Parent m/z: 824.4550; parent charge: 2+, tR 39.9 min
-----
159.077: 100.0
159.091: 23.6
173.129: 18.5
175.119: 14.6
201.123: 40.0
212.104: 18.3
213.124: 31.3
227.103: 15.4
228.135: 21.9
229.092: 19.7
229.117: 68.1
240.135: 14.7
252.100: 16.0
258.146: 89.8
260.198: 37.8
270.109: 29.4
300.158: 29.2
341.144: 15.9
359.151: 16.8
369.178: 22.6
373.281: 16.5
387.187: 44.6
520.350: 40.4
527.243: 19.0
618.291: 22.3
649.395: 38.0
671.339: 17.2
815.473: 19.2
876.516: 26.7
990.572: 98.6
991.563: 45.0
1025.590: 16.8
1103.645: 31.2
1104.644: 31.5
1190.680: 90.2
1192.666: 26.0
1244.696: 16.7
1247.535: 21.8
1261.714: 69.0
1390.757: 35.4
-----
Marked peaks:
ion	m/z
y2	260.198
y3	373.281
y4	520.350
y5	649.395
y7	876.516
y8	990.572
y9	1103.645
y10	1190.680
y11	1261.714
y12	1390.757
b2	159.077
b3	258.146
b4	387.187
y11-NH3	1244.696
b3-H2O	240.135
b4-H2O	369.178
b6-H2O	527.243
int SI-CO	173.129
int SI	201.123
int IN	228.135
int NN	229.092
int VE	229.117
int AVE	300.158
y9 isotope	1104.644
Peptide call: SAVEASINNIEFILK
Posterior probability: 0.99
Theoretical neutral mass: 1646.8879 Da
Precursor mass error: +4.6 ppm
Explained intensity: 74%
Backbone bonds with an ion: 11 of 14
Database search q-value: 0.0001

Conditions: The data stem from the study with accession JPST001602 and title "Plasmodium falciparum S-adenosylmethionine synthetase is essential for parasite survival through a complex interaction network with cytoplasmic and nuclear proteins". Conditions of this sample: organism: Plasmodium falciparum; strain: NF54; extract: streptavidin pull-down of biotinylated proteins; method: nanoLC-MS/MS Orbitrap Exploris 480 DDA positive mode. Digested with trypsin. Fragmented by HCD.